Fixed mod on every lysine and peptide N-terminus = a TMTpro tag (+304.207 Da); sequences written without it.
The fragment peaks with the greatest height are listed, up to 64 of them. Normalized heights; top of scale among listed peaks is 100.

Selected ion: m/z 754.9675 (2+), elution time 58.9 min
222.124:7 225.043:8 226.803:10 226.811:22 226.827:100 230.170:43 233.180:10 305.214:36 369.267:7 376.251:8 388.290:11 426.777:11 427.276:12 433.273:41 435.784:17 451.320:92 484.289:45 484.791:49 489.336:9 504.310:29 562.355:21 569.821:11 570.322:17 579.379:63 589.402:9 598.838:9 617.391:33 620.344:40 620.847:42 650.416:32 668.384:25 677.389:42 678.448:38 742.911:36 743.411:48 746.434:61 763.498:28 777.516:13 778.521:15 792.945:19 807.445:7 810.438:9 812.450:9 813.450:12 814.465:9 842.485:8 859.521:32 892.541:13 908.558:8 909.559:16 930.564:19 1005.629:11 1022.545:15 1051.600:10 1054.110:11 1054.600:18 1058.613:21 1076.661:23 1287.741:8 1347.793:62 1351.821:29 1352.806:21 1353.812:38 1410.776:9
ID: QALELAQK - 99%
Chemical formula: C55[13C]14H119N13[15N]4O19
Theoretical neutral mass: 1507.9219 Da
Bonds covered: 7 of 7
Neutral mass: 1507.920 Da
Order not fixed by the main ion series: none
Ions assigned:
  451.320 y1
  579.379 y2
  650.416 y3
  763.498 y4
  892.541 y5
  1005.629 y6
  1076.661 y7
  433.273 b1
  504.310 b2
  617.391 b3
  746.434 b4
  859.521 b5
  930.564 b6
  1058.613 b7
  562.355 y2-17
  589.402 a3
  305.214 cleaved tag

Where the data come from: This one is from Bdellovibrio bacteriovorus HD100. Peptides were produced with trypsin as the protease. MS instrument: Orbitrap Fusion Lumos.